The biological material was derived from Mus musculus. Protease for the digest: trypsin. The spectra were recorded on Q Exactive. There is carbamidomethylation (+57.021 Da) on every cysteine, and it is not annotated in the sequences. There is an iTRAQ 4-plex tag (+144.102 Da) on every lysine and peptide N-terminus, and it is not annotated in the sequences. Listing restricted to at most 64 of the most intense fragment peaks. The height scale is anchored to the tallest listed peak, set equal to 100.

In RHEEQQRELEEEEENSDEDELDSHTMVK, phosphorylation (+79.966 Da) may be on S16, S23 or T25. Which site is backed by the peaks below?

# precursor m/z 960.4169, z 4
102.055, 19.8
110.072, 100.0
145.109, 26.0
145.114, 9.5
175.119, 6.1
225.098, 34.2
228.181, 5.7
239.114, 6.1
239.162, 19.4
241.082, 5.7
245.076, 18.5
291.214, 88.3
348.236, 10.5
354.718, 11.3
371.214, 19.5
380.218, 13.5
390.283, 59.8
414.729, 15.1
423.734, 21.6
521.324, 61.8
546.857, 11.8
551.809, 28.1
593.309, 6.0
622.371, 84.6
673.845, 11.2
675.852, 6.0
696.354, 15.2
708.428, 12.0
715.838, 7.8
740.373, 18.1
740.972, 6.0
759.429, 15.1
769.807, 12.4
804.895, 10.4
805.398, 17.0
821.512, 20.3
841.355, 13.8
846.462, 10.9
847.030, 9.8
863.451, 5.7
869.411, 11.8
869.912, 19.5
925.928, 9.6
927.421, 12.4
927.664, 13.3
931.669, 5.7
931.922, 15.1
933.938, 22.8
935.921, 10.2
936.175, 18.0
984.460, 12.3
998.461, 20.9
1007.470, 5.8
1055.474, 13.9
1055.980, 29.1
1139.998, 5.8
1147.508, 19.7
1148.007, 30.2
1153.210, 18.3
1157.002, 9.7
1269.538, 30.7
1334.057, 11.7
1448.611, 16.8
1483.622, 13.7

Modification site S16, peptide RHEEQQRELEEEEENS[+79.9663]DEDELDSHTMVK. The observation of y6++ at 423.734 and y6+ at 846.462 is consistent with S16 and inconsistent with S23. Judged by y6++ at 423.734, y4+ at 622.371 and y5+ at 759.429, the fit is to S16 and not to T25.

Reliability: confident, 99%
Labelled peaks: Imm-E at 102.06, Imm-H at 110.07, whole tag at 145.11, internal SH at 225.10, internal HT at 239.11, internal DE at 245.08, y1+ at 291.21, y5-H2O++ at 371.21, y5++ at 380.22, y2+ at 390.28, y6-H2O++ at 414.73, y6++ at 423.73, y3+ at 521.32, y9-H2O++ at 593.31, y4+ at 622.37, b9++ at 675.85, b4+ at 696.35, y11-NH3++ at 715.84, b10++ at 740.37, y5+ at 759.43, b11++ at 804.90, b11++ 13C at 805.40, y6+ at 846.46, b12++ at 869.41, b12++ 13C at 869.91, b13++ at 933.94, precursor-H3PO4++++ at 935.92, precursor-H3PO4++++ 13C at 936.18, b14++ at 998.46, b15++ at 1055.47, b15++ 13C at 1055.98, b17-H3PO4++ at 1147.51, b17-H3PO4++ 13C at 1148.01, b19-H3PO4++ at 1269.54, b20-H3PO4++ at 1334.06